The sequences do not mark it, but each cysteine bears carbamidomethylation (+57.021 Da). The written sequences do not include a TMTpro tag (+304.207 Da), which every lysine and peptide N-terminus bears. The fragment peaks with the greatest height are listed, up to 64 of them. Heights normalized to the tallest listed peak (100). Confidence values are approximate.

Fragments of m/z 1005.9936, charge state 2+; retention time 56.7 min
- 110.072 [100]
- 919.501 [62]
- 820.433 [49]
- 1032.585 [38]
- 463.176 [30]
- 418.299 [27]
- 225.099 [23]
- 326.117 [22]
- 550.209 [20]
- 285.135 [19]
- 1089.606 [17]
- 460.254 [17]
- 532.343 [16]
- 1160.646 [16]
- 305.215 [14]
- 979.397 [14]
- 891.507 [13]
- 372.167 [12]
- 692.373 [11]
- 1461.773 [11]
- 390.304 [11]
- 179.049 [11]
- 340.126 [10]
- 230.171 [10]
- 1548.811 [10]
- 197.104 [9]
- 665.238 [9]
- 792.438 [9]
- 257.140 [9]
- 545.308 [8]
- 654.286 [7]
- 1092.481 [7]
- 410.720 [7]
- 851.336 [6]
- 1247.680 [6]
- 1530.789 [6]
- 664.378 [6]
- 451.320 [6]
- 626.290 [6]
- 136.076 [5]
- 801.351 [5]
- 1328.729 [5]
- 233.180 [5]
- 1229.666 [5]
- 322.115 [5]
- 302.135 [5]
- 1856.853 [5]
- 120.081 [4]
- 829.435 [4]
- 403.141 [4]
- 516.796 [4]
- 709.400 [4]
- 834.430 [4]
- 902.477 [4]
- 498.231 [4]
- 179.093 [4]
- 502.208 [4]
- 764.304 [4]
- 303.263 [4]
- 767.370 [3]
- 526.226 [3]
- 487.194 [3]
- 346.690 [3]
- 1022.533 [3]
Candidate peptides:
#1 LNCQVIGASVDSHFC (high)
PTMs: only the fixed ones; Molecular formula: C79[13C]7H136N22[15N]2O27S2; Calculated mass: 2009.9624 Da; Explained intensity: 85%; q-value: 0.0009; Protein: Peroxiredoxin-1 (PRDX1, Q06830); Organism: Homo sapiens; Precursor neutral mass: 2009.973 Da; Order not shown by the fragments: none
Marked peaks:
y1 +C	179.05
y2 +F	326.12
y3 +H	463.18
y4 +S	550.21
y5 +D	665.24
y6 +V	764.30
y7 +S	851.34
y9 +GA	979.40
y10 +I	1092.48
b1 +L	418.30
b2 +N	532.34
b3 +C	692.37
b4 +Q	820.43
b5 +V	919.50
b6 +I	1032.59
b7 +G	1089.61
b8 +A	1160.65
b9 +S	1247.68
b11 +VD	1461.77
b12 +S	1548.81
b5-NH3	902.48
b9-H2O	1229.67
b10-H2O	1328.73
b12-H2O	1530.79
b13-H2O++	834.43
a1	390.30
a3	664.38
a4	792.44
a5	891.51
int. SH-CO	197.10
int. SH	225.10
int. HF-CO	257.14
int. HF	285.14
int. SVD	302.14
int. DSH-H2O	322.12
int. DSH	340.13
int. SHF	372.17
int. NCQ	403.14
int. DSHF	487.19
int. NCQV	502.21
imm(H)	110.07
imm(F)	120.08
cleaved tag	305.22

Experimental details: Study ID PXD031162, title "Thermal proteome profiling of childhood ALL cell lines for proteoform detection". The biological material was derived from Homo sapiens. Sample details: material: cells; health: childhood B cell precursor acute lymphoblastic leukemia; extract: soluble protein after heat treatment; fraction: 55. Digest: trypsin. These are HCD spectra acquired on Q Exactive HF.